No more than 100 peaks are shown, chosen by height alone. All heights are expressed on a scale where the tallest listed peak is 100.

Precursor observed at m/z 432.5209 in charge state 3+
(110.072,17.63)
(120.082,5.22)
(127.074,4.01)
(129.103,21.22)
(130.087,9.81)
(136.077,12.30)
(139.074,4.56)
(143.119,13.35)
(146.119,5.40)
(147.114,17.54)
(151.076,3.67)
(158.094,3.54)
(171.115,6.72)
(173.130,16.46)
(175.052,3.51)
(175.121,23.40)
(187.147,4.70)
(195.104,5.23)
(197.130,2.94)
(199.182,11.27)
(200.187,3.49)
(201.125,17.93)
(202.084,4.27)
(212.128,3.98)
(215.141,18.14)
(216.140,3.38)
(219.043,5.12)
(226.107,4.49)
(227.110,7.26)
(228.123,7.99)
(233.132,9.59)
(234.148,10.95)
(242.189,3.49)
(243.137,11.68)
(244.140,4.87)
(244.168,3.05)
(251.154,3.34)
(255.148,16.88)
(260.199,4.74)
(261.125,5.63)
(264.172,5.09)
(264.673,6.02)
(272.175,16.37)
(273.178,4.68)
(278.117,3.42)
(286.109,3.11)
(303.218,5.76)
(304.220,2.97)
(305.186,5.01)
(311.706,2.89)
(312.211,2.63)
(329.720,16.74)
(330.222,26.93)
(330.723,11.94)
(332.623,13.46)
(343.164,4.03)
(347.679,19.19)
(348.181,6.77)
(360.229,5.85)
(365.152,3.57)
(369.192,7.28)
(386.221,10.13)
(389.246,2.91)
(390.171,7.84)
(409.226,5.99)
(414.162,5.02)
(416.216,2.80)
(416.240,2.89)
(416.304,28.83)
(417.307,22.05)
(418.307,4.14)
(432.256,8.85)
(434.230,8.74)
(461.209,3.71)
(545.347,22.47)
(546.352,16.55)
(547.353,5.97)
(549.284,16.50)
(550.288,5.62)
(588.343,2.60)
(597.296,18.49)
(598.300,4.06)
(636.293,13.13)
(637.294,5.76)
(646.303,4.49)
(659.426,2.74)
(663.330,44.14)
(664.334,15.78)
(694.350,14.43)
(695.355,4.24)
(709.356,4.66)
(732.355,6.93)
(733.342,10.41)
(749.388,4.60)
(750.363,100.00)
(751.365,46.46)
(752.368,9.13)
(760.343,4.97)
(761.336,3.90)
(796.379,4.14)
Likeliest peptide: ELM(ox)EMDPESAK (60%) or ELMEM(ox)DPESAK (30%)
The doubt is over which residue is modified.
Protein match: LD46502p (qkr58E-3, Q95TJ8)
Protein positions: 197-207
Species: Drosophila melanogaster
Measured neutral mass: 1294.541 Da
Peak annotations for the first candidate: y(1)-H2O 129.103, y(1)-NH3 130.087, y(1) 147.114, y(2)-NH3 201.125, a(2) 215.141, b(2) 243.137, b(2) iso1 244.140, y(3) 305.186, b(3) 390.171, y(4)-H2O 416.216, y(4) 434.230, y(6) 646.303

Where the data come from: The sample was taken from Drosophila melanogaster. Peptides were generated by digestion with trypsin.